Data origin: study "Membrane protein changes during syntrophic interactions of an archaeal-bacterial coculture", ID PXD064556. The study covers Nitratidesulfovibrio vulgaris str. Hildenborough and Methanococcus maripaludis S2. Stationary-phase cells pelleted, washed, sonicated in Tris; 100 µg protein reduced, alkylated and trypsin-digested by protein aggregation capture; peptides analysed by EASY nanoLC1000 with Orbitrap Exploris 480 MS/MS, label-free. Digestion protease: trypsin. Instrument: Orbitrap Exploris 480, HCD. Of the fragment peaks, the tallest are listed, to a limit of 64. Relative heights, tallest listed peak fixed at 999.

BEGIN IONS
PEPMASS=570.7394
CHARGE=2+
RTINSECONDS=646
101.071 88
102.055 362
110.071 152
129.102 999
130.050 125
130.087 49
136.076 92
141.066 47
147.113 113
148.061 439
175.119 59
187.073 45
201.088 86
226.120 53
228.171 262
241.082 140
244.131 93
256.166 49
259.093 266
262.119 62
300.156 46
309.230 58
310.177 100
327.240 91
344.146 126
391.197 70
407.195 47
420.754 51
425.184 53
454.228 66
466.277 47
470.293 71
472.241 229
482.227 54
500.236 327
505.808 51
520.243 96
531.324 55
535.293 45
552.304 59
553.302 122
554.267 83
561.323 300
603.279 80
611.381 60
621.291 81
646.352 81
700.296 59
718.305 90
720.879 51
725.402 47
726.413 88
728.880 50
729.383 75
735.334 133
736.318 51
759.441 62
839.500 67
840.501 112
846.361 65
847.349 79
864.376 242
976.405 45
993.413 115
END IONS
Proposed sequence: KDFETNEEE
Estimated probability: 99%
Mods: none
Calculated mass: 1139.4619 Da
Mass error: +2.1 ppm
Intensity explained: 32%
Cleavages seen: 7 of 8
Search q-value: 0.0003
Protein: dCTP deaminase, dUMP-forming (dcd, Q6LXC6)
Protein positions: 198-206
Species: Methanococcus maripaludis
Neutral mass: 1139.464 Da
Order not fixed by the main ion series: K1-D2
Peak assignments: imm. E = 102.055, y1-H2O = 130.050, y1 = 148.061, b2-H2O = 226.120, b2 = 244.131, y2-H2O = 259.093, b3 = 391.197, b4 = 520.243, b5-H2O = 603.279, b5 = 621.291, b6-NH3 = 718.305, b6 = 735.334, b7-H2O = 846.361, b7-NH3 = 847.349, b7 = 864.376, b8-NH3 = 976.405, b8 = 993.413